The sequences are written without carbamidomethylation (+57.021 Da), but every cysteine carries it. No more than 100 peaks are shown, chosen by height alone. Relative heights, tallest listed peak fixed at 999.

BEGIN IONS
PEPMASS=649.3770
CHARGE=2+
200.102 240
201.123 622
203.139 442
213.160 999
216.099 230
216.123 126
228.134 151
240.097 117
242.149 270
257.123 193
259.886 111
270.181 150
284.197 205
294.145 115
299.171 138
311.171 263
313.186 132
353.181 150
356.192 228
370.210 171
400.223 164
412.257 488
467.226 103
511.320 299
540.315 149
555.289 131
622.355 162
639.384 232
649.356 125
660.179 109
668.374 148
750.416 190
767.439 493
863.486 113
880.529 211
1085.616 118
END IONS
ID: VLAQVQQLQSLA (very strong, 99%)
Molecular formula: C57H100N16O18
Precursor mass error: -0.5 ppm
Matched intensity: 77%
Backbone bonds with an ion: 8 of 11
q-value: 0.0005
Protein match: Phosphoribosylaminoimidazole-succinocarboxamide synthase (purC, B1XNE9)
Residues whose order the peaks leave open: V1-L2, Q9-S10, L11-A12
What each peak is:
internal AQ	200.102
internal SL	201.123
y2	203.139
b2	213.160
internal QS	216.099
internal QV	228.134
internal QL	242.149
internal QQ	257.123
b3	284.197
internal AQV	299.171
internal LAQ	313.186
internal QVQ	356.192
internal QQL	370.210
y4-H2O	400.223
b4	412.257
b5	511.320
b6-NH3	622.355
b6	639.384
b7-NH3	750.416
b7	767.439
b8-NH3	863.486
b8	880.529

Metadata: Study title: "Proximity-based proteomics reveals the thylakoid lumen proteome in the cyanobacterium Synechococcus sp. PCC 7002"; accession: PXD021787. Species in the dataset: Synechococcus sp. and Picosynechococcus sp. PCC 7002. Conditions of this sample: strain: PCC 7002; material: cells; medium: A+ medium, 37 °C, continuous light; treatment: biotin-phenol 2.5 mM 30 min then H2O2 10 mM 1 min (APEX2 labelling); extract: streptavidin enrichment of biotinylated proteins, on-bead trypsin digest. The proteins were cleaved with trypsin. Tandem mass spectra were obtained on Q Exactive HF-X. These are deconvoluted peaks, so an ion of higher charge, the precursor included, can appear at its 1+ m/z.